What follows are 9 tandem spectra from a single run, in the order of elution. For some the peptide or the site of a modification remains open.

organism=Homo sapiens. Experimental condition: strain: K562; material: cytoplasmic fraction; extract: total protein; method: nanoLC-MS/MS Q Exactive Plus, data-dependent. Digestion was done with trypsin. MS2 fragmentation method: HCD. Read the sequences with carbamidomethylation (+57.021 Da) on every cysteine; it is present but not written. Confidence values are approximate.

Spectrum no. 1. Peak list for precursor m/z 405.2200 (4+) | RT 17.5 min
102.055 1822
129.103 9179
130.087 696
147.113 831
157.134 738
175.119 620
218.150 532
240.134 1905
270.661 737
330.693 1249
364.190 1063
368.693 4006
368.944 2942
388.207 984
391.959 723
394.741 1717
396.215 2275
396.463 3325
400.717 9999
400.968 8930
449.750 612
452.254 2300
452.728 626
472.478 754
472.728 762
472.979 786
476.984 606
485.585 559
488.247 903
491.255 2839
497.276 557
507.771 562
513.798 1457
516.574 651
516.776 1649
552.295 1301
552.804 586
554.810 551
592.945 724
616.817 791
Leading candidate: EKKEAEDSLRREK
Confidence: 99%
Labelled peaks:
m/z 400.717: p-H2O++++
m/z 129.103: y1-H2O
m/z 400.968: p-NH3++++
m/z 491.255: b12+++
m/z 452.254: y7++
m/z 240.134: b2-H2O
m/z 102.055: a1
m/z 394.741: y6++
m/z 516.776: y8++
m/z 552.295: y9++
m/z 147.113: y1
m/z 616.817: y10++
m/z 130.087: y1-NH3
m/z 507.771: y8-H2O++
m/z 497.276: b4-H2O

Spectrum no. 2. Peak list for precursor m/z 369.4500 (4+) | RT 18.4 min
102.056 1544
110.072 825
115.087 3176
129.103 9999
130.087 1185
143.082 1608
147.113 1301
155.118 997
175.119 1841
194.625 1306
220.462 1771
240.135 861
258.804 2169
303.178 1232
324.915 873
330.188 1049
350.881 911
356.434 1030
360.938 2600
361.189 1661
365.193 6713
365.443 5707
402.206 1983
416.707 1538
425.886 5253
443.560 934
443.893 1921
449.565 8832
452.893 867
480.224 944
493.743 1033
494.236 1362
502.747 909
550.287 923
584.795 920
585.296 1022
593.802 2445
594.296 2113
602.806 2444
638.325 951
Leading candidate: KAASLTEDRDRGR
Confidence: 99%
Labelled peaks:
m/z 449.565: y12+++
m/z 365.193: p-NH3++++
m/z 365.443: p-NH3++++ M+1
m/z 425.886: y11+++
m/z 115.087: internal AA-CO
m/z 593.802: y10-H2O++
m/z 602.806: y10++
m/z 258.804: y6+++
m/z 594.296: y10-NH3++
m/z 402.206: y10+++
m/z 175.119: y1
m/z 220.462: y5+++
m/z 143.082: internal AA
m/z 102.056: E immonium
m/z 494.236: y8-NH3++
m/z 194.625: y3++
m/z 130.087: y3+++
m/z 330.188: y5++
m/z 493.743: y8-H2O++
m/z 638.325: y11++
m/z 550.287: y9-H2O++
m/z 502.747: y8++

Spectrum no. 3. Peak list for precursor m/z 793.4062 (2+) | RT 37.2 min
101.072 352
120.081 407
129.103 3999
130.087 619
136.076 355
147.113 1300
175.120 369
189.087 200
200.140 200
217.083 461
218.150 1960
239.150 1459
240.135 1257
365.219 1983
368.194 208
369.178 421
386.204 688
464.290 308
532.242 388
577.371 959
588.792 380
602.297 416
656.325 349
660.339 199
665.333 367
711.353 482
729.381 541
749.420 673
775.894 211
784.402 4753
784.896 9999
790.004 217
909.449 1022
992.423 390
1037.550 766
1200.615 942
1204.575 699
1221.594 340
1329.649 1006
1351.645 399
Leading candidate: QKEYKCGDLVFAK
Confidence: 99%
Labelled peaks:
m/z 784.896: p-NH3++
m/z 784.402: p-H2O++
m/z 129.103: y1-H2O
m/z 365.219: y3
m/z 218.150: y2
m/z 239.150: b2-H2O
m/z 147.113: y1
m/z 240.135: b2-NH3
m/z 909.449: y8
m/z 1329.649: y11
m/z 577.371: y5
m/z 1200.615: y10
m/z 1037.550: y9
m/z 1204.575: b10-NH3
m/z 386.204: b3
m/z 749.420: y7
m/z 130.087: y1-NH3
m/z 729.381: y12++
m/z 711.353: b12-H2O++
m/z 369.178: b3-NH3
m/z 602.297: b10-H2O++
m/z 120.081: F immonium
m/z 1351.645: b11-NH3
m/z 992.423: b8-NH3
m/z 532.242: b4-NH3
m/z 665.333: y11++
m/z 136.076: Y immonium
m/z 101.072: a1
m/z 656.325: y11-H2O++
m/z 1221.594: b10
m/z 464.290: y4
m/z 368.194: b3-H2O
m/z 200.140: y2-H2O
m/z 660.339: b5-NH3

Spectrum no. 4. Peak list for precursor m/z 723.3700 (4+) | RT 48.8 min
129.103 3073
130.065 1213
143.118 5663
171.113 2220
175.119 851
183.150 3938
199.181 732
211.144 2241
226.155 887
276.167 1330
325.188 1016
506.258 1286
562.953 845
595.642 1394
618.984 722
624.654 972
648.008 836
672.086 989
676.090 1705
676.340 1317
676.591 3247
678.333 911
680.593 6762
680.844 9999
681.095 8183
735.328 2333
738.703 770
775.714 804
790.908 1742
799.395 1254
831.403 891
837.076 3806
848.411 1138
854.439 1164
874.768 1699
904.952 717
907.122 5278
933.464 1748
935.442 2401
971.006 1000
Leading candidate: AVPLNASKQDGPMPKPHSVSLNDTETR with an M+1 precursor
Confidence: 90%
Labelled peaks:
m/z 680.844: y25++++ M+1
m/z 681.095: y25++++ M+2
m/z 680.593: y25++++
m/z 143.118: a2
m/z 907.122: y25+++
m/z 837.076: y23+++
m/z 935.442: y8
m/z 735.328: y6
m/z 171.113: b2
m/z 933.464: y17++
m/z 790.908: y14++
m/z 874.768: y24+++
m/z 276.167: y2
m/z 506.258: y4
m/z 848.411: y7
m/z 325.188: internal PLN
m/z 678.333: y12++
m/z 175.119: y1
m/z 904.952: y16++

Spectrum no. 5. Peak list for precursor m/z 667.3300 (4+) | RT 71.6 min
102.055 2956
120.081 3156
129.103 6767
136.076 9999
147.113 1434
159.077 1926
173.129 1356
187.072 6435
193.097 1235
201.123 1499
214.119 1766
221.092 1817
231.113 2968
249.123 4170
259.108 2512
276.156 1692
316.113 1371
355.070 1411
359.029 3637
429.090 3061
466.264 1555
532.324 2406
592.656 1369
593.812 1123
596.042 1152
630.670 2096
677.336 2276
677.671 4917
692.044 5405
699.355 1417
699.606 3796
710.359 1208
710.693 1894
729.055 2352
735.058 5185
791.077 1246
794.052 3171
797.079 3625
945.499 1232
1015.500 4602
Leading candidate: EFGEEALNSLQKTSAEKREIEEK with an M+1 precursor
Confidence: 55%
Not ruled out: EFGEEALN[+0.9840]SLQKTSAEKREIEEK (20%); EFGEEALNSLQ[+0.9840]KTSAEKREIEEK (15%)
Labelled peaks, assuming the first:
m/z 129.103: y1-H2O
m/z 692.044: y18+++
m/z 735.058: y19+++
m/z 249.123: a2
m/z 797.079: y21+++
m/z 120.081: F immonium
m/z 102.055: a1
m/z 259.108: b2-H2O
m/z 630.670: y16+++
m/z 276.156: y2
m/z 466.264: y7++
m/z 147.113: y1
m/z 316.113: internal GEE
m/z 592.656: y15+++
m/z 945.499: y16++

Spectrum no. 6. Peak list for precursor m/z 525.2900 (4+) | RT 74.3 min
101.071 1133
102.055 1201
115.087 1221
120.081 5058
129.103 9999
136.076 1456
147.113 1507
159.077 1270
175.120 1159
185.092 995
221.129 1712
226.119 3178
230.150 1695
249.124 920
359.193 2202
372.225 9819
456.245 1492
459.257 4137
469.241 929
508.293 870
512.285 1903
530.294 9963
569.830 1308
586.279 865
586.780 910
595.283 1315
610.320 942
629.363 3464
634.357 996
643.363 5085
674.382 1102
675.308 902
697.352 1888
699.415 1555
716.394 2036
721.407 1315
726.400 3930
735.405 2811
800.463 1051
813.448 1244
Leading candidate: KTEPPGSITKVFPSVASPQK
Confidence: 90%
Labelled peaks:
m/z 129.103: y1-H2O
m/z 530.294: y5
m/z 372.225: y3
m/z 643.363: b12++
m/z 120.081: F immonium
m/z 459.257: y4
m/z 726.400: b14-H2O++
m/z 629.363: y6
m/z 226.119: internal PQ
m/z 735.405: b14++
m/z 359.193: b3
m/z 716.394: y7
m/z 512.285: y5-H2O
m/z 697.352: b7
m/z 221.129: y4-H2O++
m/z 230.150: b2
m/z 147.113: y1
m/z 456.245: b4
m/z 569.830: b11++
m/z 159.077: internal AS
m/z 813.448: y8
m/z 102.055: E immonium
m/z 101.071: Q immonium
m/z 634.357: b12-H2O++
m/z 185.092: internal PS
m/z 610.320: b6

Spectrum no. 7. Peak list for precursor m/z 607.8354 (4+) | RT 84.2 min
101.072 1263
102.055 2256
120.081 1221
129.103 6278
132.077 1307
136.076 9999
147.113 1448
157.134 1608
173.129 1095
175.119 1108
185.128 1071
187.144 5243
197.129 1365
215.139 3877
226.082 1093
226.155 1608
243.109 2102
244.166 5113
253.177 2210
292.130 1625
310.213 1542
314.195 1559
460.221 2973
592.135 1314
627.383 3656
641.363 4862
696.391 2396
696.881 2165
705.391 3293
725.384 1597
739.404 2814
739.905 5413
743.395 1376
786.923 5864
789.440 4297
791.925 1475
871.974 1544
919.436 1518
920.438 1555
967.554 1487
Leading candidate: ITLATGEGLYQSINPKDPSAKPK
Confidence: 90%
Labelled peaks:
m/z 136.076: Y immonium
m/z 129.103: y1-H2O
m/z 786.923: y14++
m/z 187.144: a2
m/z 244.166: y2
m/z 641.363: y12++
m/z 215.139: b2
m/z 627.383: y6
m/z 705.391: y13++
m/z 696.391: y13-H2O++
m/z 102.055: E immonium
m/z 696.881: y13-NH3++
m/z 292.130: internal YQ
m/z 157.134: internal LA-CO
m/z 226.155: y2-H2O
m/z 725.384: b8-H2O
m/z 314.195: y6++
m/z 871.974: y16++
m/z 310.213: b3-H2O
m/z 967.554: y9
m/z 147.113: y1
m/z 743.395: b8
m/z 197.129: b2-H2O
m/z 101.072: Q immonium
m/z 185.128: internal LA

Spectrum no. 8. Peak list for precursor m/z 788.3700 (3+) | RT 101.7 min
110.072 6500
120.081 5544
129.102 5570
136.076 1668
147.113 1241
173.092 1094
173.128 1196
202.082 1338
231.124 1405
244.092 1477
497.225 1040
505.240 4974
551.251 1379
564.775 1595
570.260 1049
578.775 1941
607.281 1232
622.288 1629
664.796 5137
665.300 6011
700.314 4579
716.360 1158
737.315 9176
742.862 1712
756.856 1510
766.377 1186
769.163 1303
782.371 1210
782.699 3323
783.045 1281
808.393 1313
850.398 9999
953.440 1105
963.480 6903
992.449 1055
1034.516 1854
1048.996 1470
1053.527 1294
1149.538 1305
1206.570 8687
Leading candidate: HGKELGGESNFGDALLDAGESMK with an M+1 precursor
Confidence: 90%
Labelled peaks:
m/z 850.398: y8
m/z 737.315: y7
m/z 1206.570: y12
m/z 963.480: y9
m/z 110.072: H immonium
m/z 665.300: b13++ M+1
m/z 129.102: y1-H2O
m/z 120.081: F immonium
m/z 664.796: b13++
m/z 505.240: b10++
m/z 700.314: b14++
m/z 782.699: p-NH3+++ M+1
m/z 578.775: b11++
m/z 1034.516: y10
m/z 622.288: y6
m/z 756.856: b15++
m/z 244.092: internal GGE
m/z 551.251: y5
m/z 202.082: internal SN
m/z 808.393: b8
m/z 1149.538: y11
m/z 147.113: y1
m/z 607.281: b12++
m/z 782.371: p-NH3+++
m/z 992.449: b10-NH3
m/z 570.260: b11-NH3++

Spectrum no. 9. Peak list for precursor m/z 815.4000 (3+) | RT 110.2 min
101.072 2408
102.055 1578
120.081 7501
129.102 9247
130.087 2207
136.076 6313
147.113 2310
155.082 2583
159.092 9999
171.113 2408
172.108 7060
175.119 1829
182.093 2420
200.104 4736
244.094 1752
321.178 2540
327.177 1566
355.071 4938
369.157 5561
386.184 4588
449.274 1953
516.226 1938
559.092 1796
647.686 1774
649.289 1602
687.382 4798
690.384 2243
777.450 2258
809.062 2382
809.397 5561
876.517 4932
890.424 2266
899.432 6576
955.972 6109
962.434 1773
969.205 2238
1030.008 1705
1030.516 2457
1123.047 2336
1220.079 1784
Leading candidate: QAWFIENEEQEYVQTVKSSK with an M+1 precursor
Confidence: 90%
Labelled peaks:
m/z 159.092: W immonium
m/z 129.102: y1-H2O
m/z 120.081: F immonium
m/z 172.108: a2
m/z 899.432: y15++
m/z 136.076: Y immonium
m/z 955.972: y16++
m/z 369.157: b3-NH3
m/z 809.397: p-NH3+++
m/z 876.517: y8
m/z 200.104: b2
m/z 386.184: b3
m/z 321.178: y3
m/z 182.093: b2-H2O
m/z 101.072: a1
m/z 809.062: p-H2O+++
m/z 147.113: y1
m/z 890.424: y15-H2O++
m/z 777.450: y7
m/z 130.087: y1-NH3
m/z 449.274: y4
m/z 516.226: b4-NH3
m/z 244.094: internal EN
m/z 102.055: E immonium